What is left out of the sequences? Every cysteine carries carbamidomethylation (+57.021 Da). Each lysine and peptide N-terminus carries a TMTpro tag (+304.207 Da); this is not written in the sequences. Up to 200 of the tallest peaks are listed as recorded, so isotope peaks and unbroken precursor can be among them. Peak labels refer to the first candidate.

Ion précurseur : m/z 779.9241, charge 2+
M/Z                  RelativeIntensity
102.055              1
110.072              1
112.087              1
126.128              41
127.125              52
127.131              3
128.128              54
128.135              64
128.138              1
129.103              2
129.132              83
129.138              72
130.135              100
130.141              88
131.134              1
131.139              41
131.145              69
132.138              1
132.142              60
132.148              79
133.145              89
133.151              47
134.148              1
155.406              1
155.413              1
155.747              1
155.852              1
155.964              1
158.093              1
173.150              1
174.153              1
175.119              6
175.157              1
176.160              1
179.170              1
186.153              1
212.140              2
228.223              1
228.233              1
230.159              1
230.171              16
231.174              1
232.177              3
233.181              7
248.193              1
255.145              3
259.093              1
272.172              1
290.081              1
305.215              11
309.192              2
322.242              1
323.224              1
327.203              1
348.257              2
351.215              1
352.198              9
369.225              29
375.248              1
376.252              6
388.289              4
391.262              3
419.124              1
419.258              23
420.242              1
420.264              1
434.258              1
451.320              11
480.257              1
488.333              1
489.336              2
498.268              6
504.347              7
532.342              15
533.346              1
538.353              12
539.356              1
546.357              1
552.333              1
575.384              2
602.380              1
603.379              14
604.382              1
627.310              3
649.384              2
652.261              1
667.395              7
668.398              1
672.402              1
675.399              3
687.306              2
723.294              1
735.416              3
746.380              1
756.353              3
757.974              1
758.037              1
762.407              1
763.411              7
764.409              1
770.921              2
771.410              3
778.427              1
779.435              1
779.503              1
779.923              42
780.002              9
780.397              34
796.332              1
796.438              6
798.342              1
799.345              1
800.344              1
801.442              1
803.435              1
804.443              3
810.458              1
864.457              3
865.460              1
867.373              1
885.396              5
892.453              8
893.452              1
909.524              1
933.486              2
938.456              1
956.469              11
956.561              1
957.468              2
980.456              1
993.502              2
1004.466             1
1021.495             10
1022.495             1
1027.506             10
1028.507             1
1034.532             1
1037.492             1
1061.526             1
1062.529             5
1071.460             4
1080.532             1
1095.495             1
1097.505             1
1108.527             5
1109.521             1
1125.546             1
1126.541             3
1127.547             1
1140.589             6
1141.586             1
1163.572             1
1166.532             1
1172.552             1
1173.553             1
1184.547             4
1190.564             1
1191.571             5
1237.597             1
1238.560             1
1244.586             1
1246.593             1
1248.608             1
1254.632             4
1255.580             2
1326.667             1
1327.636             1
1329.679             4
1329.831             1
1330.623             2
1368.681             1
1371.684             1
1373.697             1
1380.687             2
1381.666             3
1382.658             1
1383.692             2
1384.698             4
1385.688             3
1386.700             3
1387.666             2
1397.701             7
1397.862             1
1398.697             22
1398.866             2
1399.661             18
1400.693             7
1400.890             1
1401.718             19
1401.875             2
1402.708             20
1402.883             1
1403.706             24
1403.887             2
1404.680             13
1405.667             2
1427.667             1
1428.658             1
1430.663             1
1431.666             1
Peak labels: y(1) at 451.320, y(2) at 538.353, y(3) at 667.395, y(4) at 796.438, y(5) at 956.469, y(6) at 1027.506, y(7) at 1140.589, b(1) at 419.258, b(2) at 532.342, b(3) at 603.379, b(4) at 763.411, b(5) at 892.453, b(6) at 1021.495, b(7) at 1108.527, y(3)-H2O at 649.384, y(4)-H2O at 778.427, y(5)-H2O at 938.456, b(4)-NH3 at 746.380, b(6)-NH3 at 1004.466, a(1) at 391.262, a(2) at 504.347, a(3) at 575.384, a(4) at 735.416, a(5) at 864.457, a(6) at 993.502, a(7) at 1080.532, prec-H2O++ at 770.921, prec-NH3++ at 771.410, prec++ at 779.923, internal-CEE at 419.124, immonium E at 102.055, intact tag at 305.215, tag reporter at 126.128, tag reporter at 127.125, tag reporter at 127.131, tag reporter at 128.128, tag reporter at 128.135, tag reporter at 128.138, tag reporter at 129.132, tag reporter at 129.138, tag reporter at 130.135, tag reporter at 130.141, tag reporter at 131.134, tag reporter at 131.139, tag reporter at 131.145, tag reporter at 132.138, tag reporter at 132.142, tag reporter at 132.148, tag reporter at 133.145, tag reporter at 133.151, tag reporter at 134.148, b(1) iso1 at 420.264, b(2) iso1 at 533.346, y(2) iso1 at 539.356, b(3) iso1 at 604.382, y(3) iso1 at 668.398, b(4) iso1 at 764.409, y(4)-H2O iso1 at 779.435, a(5) iso1 at 865.460, b(5) iso1 at 893.452, y(5) iso1 at 957.468, b(6) iso1 at 1022.495, y(6) iso1 at 1028.507, b(7) iso1 at 1109.521, y(7) iso1 at 1141.586
Sequences that fit: {"NLACEESK": 0.99}
Modified residues: only the fixed ones | Chemical formula: C53[13C]14H113N13[15N]4O22S | Monoisotopic mass: 1557.8318 Da | Precursor mass error: +1.2 ppm | Explained intensity: 74% | Bonds covered: 7 of 7 | Protein match: Structural maintenance of chromosomes protein 2 (SMC2, O95347) | Residues: 323-330 | Neutral mass: 1557.834 Da
Apparently also in the isolation window: ALGEEEEEPPR (2+, m/z 780.40): y(1) at 175.119, y(2) at 272.172, y(3) at 369.225, b(2) at 489.336, y(4) at 498.268, b(3) at 546.357, y(5) at 627.310, b(4) at 675.399, y(6) at 756.353, b(5) at 804.443, y(7) at 885.396, b(6) at 933.486, b(7) at 1062.529, y(9) at 1071.460, y(10) at 1184.547, b(8) at 1191.571

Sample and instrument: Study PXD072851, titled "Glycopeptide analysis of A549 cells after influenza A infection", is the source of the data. Sample details: organism: Homo sapiens; influenza A virus; strain: A549; material: cells; fraction: F13. Proteins were subjected to digestion with trypsin. These are HCD spectra.